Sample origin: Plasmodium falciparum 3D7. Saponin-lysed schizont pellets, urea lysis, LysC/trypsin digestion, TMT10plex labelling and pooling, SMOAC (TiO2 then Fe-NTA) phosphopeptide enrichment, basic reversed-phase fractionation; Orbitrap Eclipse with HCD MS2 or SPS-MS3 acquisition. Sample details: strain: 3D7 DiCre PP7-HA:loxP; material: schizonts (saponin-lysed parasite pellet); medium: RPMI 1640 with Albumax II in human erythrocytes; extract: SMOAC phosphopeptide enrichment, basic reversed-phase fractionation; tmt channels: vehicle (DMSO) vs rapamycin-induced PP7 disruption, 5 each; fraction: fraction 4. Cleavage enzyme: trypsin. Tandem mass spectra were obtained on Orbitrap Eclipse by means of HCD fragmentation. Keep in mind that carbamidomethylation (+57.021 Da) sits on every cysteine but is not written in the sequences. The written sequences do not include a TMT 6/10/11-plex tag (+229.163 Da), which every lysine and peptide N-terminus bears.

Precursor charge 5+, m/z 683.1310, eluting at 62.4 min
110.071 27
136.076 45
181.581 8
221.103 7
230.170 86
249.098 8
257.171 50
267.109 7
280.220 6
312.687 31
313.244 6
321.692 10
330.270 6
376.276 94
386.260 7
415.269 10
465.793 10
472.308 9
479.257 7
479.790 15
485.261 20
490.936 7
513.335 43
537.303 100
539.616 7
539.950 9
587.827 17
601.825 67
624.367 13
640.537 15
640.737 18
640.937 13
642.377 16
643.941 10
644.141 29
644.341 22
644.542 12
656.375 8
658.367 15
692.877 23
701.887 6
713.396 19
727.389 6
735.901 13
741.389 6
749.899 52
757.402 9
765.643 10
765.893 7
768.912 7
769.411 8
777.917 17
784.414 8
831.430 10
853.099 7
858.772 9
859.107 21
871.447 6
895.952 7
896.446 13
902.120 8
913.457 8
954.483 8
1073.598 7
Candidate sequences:
1. KQNEDEIS[Phospho]NYENKT[Phospho]NDEHK - 99%
Modifications: phosphorylation on S8 and phosphorylation on T14 | Elemental formula: C127[13C]16H229N33[15N]4O54P2 | Calculated mass: 3410.6204 Da | Error: -0.5 ppm | Share of listed intensity explained: 69% | Protein's organism: Plasmodium falciparum | Neutral mass: 3410.619 Da
Fragment ions: 376.276 -> y1 +K, 513.335 -> y2 +H, 257.171 -> y2(2+), 642.377 -> y3 +E, 321.692 -> y3(2+), 757.402 -> y4 +D, 871.447 -> y5 +N, 415.269 -> b3(2+) +KQN, 479.790 -> b4(2+) +E, 1073.598 -> b5 +D, 537.303 -> b5(2+), 601.825 -> b6(2+) +E, 658.367 -> b7(2+) +I, 624.367 -> y3-H2O, 312.687 -> y3-H2O(2+), 954.483 -> y6-H3PO4, 656.375 -> y7-H3PO4(2+), 713.396 -> y8-H3PO4(2+), 777.917 -> y9-H3PO4(2+), 692.877 -> b8-H3PO4(2+), 749.899 -> b9-H3PO4(2+), 831.430 -> b10-H3PO4(2+), 895.952 -> b11-H3PO4(2+), 249.098 -> internal-EH-H2O, 267.109 -> internal-EH, 472.308 -> internal-NK, 110.071 -> immonium H, 136.076 -> immonium Y, 230.170 -> cleaved tag, 896.446 -> b11-H3PO4(2+) isotope